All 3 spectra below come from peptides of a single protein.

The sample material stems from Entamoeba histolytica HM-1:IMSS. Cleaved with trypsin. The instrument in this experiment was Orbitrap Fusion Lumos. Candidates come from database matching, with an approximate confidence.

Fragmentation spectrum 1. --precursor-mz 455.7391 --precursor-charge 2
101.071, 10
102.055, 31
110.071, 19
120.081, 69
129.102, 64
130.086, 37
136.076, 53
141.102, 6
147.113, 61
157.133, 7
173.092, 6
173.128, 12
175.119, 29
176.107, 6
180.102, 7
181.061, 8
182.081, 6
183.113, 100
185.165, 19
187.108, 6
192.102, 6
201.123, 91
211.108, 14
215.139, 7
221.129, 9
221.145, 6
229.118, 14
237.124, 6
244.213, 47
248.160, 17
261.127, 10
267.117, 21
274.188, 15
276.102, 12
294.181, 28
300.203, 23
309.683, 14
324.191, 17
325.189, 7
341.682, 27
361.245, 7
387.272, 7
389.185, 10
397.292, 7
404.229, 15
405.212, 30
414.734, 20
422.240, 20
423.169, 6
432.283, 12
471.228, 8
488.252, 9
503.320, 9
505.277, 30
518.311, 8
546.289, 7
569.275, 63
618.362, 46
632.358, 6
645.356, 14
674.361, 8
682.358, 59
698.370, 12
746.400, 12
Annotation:
ion	m/z
Imm-Q	101.071
a1	102.055
Imm-F	120.081
y1-H2O	129.102
y1-NH3	130.086
y1	147.113
a2	201.123
b2-H2O	211.108
b2	229.118
int LM[+15.9949]	261.127
int M[+15.9949]Q	276.102
y2	294.181
y5-CH4SO++	309.683
b3-H2O	324.191
y5++	341.682
int LM[+15.9949]Q	389.185
y3-H2O	404.229
y3-NH3	405.212
y3	422.240
int M[+15.9949]QF	423.169
b4-H2O	471.228
int VLM[+15.9949]Q	488.252
y4-CH4SO	505.277
y4	569.275
y5-CH4SO	618.362
y5	682.358
Candidate: EVLM[+15.9949]QFK (99%)

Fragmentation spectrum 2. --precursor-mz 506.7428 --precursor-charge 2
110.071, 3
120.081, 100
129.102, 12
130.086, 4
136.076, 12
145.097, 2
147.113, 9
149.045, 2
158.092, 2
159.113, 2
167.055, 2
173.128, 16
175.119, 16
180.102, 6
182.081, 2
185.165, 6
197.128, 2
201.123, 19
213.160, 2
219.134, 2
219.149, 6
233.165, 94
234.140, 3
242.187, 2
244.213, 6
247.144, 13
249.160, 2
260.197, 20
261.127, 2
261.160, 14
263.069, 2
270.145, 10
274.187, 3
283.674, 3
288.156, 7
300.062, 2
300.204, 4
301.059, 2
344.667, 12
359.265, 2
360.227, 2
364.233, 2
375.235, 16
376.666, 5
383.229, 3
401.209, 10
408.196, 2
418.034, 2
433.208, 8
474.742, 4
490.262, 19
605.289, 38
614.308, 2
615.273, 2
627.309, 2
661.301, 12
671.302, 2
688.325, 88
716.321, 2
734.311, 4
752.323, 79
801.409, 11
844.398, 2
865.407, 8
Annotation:
ion	m/z
Imm-F	120.081
y1-NH3	158.092
int TV-CO	173.128
y1	175.119
int TV	201.123
a2	233.165
int IM[+15.9949]	261.127
b2	261.160
int M[+15.9949]D	263.069
y2	274.187
y6-CH4SO++	344.667
y3	375.235
y6++	376.666
y7-CH4SO++	401.209
b3	408.196
y7++	433.208
prec-CH4SO++	474.742
y4	490.262
y5	605.289
y6-CH4SO	688.325
y6-H2O	734.311
y6	752.323
y7-CH4SO	801.409
y7	865.407
Candidate: FIM[+15.9949]DDTVR (99%)

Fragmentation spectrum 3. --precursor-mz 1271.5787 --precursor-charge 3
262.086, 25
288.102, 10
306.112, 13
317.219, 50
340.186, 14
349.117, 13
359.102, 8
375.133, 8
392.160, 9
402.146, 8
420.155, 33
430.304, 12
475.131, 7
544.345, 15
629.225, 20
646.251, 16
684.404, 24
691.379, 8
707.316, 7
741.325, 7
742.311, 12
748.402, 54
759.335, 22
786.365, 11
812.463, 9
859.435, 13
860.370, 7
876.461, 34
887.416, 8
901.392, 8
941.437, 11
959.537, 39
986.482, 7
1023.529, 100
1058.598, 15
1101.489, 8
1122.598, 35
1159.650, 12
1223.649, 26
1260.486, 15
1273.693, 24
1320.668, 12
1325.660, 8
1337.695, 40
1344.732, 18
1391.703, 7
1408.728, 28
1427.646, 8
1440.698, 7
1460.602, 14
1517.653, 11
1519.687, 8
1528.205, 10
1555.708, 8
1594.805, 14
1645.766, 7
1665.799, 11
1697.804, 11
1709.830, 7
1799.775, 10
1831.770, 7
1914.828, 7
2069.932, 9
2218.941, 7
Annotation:
ion	m/z
int M[+15.9949]N	262.086
b3-H2O	288.102
b3	306.112
y3	317.219
int PEI	340.186
int SM[+15.9949]N	349.117
a4	392.160
b4-H2O	402.146
b4	420.155
y4	430.304
int DDED	475.131
y5	544.345
b6-NH3	629.225
b6	646.251
y7-CH4SO	684.404
y6	691.379
b7-H2O	741.325
b7-NH3	742.311
y7	748.402
b7	759.335
y8-CH4SO	812.463
y8-NH3	859.435
y8	876.461
b9-H2O	941.437
y9-CH4SO	959.537
y9	1023.529
y10-CH4SO	1058.598
y10	1122.598
y11-CH4SO	1159.650
y11	1223.649
y12-CH4SO	1273.693
y12-NH3	1320.668
y12	1337.695
y13-CH4SO	1344.732
y13-NH3	1391.703
y13	1408.728
y25++	1427.646
y14	1594.805
y15	1709.830
b20	2218.941
Candidate: ASM[+15.9949]NPEITVGDKEEQVDDEDWANTVFQGM[+15.9949]NIGIK (99%)

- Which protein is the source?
  Importin beta family protein 3 (EHI_098340, C4LXB7).

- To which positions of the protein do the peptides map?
  ASMNPEITVGDKEEQVDDEDWANTVFQGMNIGIK (628-661), FIMDDTVR (702-709), EVLMQFK (1057-1063).

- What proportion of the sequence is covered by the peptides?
  That is 49 of 1097 residues, so 4%.